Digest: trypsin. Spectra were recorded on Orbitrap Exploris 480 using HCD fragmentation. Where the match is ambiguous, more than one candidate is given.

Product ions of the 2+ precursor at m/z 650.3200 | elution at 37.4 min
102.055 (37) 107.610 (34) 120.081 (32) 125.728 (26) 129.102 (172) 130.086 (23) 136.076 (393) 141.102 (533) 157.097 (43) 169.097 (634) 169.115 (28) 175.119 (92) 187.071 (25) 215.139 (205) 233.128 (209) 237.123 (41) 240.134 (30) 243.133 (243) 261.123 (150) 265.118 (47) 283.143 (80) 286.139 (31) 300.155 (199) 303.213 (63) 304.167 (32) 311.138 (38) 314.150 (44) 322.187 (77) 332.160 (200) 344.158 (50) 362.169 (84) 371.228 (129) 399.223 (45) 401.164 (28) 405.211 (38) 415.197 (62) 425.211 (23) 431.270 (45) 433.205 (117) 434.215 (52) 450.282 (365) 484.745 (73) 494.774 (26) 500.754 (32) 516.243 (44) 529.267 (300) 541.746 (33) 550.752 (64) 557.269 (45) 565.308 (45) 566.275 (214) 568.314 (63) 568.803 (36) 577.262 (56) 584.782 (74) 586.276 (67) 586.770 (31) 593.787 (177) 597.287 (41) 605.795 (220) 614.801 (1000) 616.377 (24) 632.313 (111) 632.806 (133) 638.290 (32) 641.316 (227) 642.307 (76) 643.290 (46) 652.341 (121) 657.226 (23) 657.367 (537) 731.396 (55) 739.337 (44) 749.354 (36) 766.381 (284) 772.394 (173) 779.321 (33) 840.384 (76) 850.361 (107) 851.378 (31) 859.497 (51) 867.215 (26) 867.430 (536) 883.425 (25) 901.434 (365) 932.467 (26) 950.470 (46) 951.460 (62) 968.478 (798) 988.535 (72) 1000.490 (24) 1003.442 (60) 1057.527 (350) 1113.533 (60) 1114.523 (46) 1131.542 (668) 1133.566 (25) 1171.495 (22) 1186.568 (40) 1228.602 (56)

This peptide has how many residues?
The peptide is 11 residues long.

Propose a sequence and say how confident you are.
APYTTNSDFRK
Reliability: 0.99
Could also be: none found

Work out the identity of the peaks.
120.081 -> imm(F), 129.102 -> y1-H2O, 130.086 -> y1-NH3, 136.076 -> imm(Y), 141.102 -> a2, 169.097 -> b2, 233.128 -> internal PY-CO, 237.123 -> internal YT-CO, 261.123 -> internal PY, 265.118 -> internal YT, 303.213 -> y2, 304.167 -> a3, 314.150 -> b3-H2O, 332.160 -> b3, 344.158 -> internal PYT-H2O, 362.169 -> internal PYT, 405.211 -> a4, 415.197 -> b4-H2O, 425.211 -> y7-H2O++, 433.205 -> b4, 434.215 -> y7++, 450.282 -> y3, 484.745 -> y8++, 516.243 -> b5-H2O, 557.269 -> y9-H2O++, 565.308 -> y4, 566.275 -> y9++, 577.262 -> b10++, 605.795 -> y10-H2O++, 614.801 -> y10++, 641.316 -> parent-H2O++, 652.341 -> y5, 749.354 -> y6-NH3, 766.381 -> y6, 850.361 -> b8, 867.430 -> y7, 950.470 -> y8-H2O, 951.460 -> y8-NH3, 968.478 -> y8, 1113.533 -> y9-H2O, 1114.523 -> y9-NH3, 1131.542 -> y9, 1228.602 -> y10
Another precursor seems to contribute: LEGVEDPEQKR, 2+, precursor 650.33. Ions: 175.119 -> y1, 243.133 -> b2, 300.155 -> b3, 399.223 -> b4, 431.270 -> y3, 643.290 -> b6, 657.367 -> y5, 772.394 -> y6, 901.434 -> y7, 1057.527 -> y9, 1186.568 -> y10